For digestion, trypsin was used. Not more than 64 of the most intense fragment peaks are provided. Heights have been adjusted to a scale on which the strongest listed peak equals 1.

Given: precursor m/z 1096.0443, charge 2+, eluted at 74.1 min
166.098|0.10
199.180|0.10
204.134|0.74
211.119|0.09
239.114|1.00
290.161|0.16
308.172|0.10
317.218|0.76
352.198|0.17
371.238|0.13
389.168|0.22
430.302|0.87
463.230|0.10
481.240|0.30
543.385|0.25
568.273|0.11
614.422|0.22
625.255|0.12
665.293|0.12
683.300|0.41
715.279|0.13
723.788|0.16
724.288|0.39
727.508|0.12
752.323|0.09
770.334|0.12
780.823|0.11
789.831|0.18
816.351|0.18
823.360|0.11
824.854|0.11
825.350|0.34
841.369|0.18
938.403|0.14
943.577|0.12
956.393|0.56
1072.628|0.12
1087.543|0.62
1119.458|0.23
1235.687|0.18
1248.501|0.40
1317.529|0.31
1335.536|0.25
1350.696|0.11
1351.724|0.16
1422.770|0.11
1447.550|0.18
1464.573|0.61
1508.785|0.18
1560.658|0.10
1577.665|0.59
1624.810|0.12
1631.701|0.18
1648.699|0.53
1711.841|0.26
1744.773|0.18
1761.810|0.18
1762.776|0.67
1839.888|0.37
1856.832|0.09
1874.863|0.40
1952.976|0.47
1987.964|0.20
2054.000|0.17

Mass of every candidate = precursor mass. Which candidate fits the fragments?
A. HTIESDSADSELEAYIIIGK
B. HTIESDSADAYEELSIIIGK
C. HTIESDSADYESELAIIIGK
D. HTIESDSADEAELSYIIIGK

(C)
Matched b and y ions per candidate: 23 for A, 23 for B, 30 for C and 23 for D.

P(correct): 99%
Marked peaks: 204.134 y2, 211.119 a2, 239.114 b2, 317.218 y3, 352.198 b3, 430.302 y4, 463.230 b4-H2O, 481.240 b4, 543.385 y5, 568.273 b5, 614.422 y6, 665.293 b6-H2O, 683.300 b6, 723.788 b13-H2O²⁺, 727.508 y7, 752.323 b7-H2O, 770.334 b7, 823.360 b8-H2O, 824.854 b15²⁺, 841.369 b8, 943.577 y9, 956.393 b9, 1072.628 y10, 1119.458 b10, 1235.687 y11, 1248.501 b11, 1317.529 b12-H2O, 1335.536 b12, 1464.573 b13, 1508.785 y14, 1577.665 b14, 1648.699 b15, 1839.888 y17, 1874.863 b17, 1952.976 y18, 1987.964 b18, 2054.000 y19